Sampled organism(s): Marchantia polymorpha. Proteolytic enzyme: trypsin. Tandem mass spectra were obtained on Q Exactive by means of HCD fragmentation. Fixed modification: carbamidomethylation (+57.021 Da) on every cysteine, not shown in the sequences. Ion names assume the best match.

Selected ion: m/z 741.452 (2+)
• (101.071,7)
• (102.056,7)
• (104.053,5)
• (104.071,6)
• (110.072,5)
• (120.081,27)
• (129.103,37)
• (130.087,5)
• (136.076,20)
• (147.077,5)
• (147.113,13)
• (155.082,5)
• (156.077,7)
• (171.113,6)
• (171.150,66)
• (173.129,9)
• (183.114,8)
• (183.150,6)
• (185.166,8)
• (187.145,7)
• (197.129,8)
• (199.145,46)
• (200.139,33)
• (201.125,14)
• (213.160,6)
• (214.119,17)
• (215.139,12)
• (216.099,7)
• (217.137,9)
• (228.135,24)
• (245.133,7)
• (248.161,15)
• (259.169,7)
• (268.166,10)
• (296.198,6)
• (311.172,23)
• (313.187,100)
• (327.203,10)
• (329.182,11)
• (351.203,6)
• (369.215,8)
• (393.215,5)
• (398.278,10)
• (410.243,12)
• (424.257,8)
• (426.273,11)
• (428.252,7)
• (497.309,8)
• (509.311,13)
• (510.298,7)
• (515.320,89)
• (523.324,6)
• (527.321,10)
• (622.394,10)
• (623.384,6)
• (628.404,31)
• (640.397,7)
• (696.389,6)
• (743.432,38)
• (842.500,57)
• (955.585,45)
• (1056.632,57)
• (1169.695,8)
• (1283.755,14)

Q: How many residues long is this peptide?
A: Length: 14 residues.

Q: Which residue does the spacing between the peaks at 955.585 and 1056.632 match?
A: The step is 101.047; threonine (T) has residue mass 101.048 and matches it.

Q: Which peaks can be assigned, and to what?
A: 147.11 (y1); 248.16 (y2); 515.32 (y5); 628.40 (y6); 743.43 (y7); 842.50 (y8); 955.59 (y9); 1056.63 (y10); 1283.76 (y12); 199.15 (b2); 313.19 (b3); 426.27 (b4); 527.32 (b5); 129.10 (y1-H2O); 130.09 (y1-NH3); 497.31 (y5-H2O); 509.31 (b5-H2O); 510.30 (b5-NH3); 622.39 (b6-H2O); 623.38 (b6-NH3); 171.15 (a2); 398.28 (a4); 155.08 (int(PG)); 171.11 (int(GL)); 185.17 (int(LV-CO)); 187.15 (int(LT-CO)); 197.13 (int(LT-H2O)); 200.14 (int(NL-CO)); 213.16 (int(LV)); 214.12 (int(VN)); 215.14 (int(LT)); 228.14 (int(NL)); 268.17 (int(LPG)); 311.17 (int(NLT-H2O)); 327.20 (int(VNL)); 329.18 (int(NLT)); 369.22 (int(PGLT)); 428.25 (int(VNLT))

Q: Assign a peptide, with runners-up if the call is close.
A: VVNLTLVDLPGLTK (prob. 99%)

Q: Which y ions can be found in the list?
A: y1, y2, y5, y6, y7, y8, y9, y10 and y12.

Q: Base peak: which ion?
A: That peak, m/z 313.187, is b3: the first 3 residues (VVN), charge 1+.

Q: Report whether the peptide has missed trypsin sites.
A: Missed cleavages: none.